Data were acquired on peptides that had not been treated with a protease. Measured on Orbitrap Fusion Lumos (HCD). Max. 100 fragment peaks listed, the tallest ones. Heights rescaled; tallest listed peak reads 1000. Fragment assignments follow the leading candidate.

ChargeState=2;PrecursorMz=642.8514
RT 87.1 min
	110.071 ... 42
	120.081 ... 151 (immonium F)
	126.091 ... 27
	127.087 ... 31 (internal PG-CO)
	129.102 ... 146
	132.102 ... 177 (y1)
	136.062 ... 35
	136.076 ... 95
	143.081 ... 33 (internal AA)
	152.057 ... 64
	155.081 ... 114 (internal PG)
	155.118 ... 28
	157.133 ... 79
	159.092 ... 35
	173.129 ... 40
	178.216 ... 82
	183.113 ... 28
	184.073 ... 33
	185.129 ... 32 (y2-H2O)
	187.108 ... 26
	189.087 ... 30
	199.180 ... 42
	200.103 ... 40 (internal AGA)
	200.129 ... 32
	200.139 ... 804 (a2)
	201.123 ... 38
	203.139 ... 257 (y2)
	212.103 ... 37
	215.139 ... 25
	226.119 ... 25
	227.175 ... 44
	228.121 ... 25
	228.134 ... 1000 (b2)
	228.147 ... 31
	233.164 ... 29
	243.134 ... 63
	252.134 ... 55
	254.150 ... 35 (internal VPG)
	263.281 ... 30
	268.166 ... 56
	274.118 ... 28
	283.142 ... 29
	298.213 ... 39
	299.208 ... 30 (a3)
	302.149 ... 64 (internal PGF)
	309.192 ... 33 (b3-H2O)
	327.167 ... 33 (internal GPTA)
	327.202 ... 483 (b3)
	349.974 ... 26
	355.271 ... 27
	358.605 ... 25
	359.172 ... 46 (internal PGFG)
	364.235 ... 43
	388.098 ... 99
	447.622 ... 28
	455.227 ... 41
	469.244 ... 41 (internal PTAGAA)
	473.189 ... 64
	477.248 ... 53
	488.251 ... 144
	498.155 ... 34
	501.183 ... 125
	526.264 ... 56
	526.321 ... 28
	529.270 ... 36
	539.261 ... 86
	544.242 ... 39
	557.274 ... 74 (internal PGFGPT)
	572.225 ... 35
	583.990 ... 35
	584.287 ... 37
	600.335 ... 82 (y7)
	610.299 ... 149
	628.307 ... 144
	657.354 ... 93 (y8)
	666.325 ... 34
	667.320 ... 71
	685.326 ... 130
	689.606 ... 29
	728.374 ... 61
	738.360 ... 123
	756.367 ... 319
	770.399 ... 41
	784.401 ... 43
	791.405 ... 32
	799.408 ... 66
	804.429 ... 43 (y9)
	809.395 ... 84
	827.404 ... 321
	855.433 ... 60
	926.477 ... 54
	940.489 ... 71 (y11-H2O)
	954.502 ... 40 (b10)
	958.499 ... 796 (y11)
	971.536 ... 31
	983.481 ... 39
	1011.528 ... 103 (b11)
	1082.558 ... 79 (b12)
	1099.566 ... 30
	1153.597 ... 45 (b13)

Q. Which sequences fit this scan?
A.
1. NIVPGFGPTAGAAI: confident

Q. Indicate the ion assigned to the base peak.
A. That's b2 at m/z 228.134, in other words the first 2 residues (NI), charge 1+.